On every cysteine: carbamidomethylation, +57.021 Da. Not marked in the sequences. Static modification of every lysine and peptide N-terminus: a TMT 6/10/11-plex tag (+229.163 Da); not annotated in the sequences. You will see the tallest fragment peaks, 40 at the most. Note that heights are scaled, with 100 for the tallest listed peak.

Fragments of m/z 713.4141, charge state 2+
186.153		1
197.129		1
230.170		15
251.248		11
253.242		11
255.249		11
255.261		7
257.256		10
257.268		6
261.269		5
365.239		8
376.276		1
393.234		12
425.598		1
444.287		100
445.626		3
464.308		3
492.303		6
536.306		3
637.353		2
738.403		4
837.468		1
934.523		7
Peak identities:
y1	376.276
y2	536.306
y3	637.353
y4	738.403
y5	837.468
y6	934.523
b1	393.234
b2	492.303
a1	365.239
a2	464.308
cleaved tag	230.170
Putative peptide: YVPVTTCK (prob. 99%)
Theoretical neutral mass: 1424.8103 Da; Precursor error: +2.3 ppm; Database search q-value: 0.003; Protein match: Large ribosomal subunit protein eL31 (A0A3Q2E6W8); Precursor neutral mass: 1424.814 Da; Specificity: one end was not made by the enzyme; Residues the ladder does not order: none

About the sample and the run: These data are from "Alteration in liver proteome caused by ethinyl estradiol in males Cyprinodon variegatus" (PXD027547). Origin (species): Cyprinodon variegatus. Experimental condition: run type: fraction series; material: liver; sex: male; TMT mix: 5 ethinyl estradiol 100 ng/L pools and 5 solvent control (DMSO) pools; time: 7 days exposure. The proteins were cleaved with trypsin. These spectra were measured on LTQ Orbitrap Elite.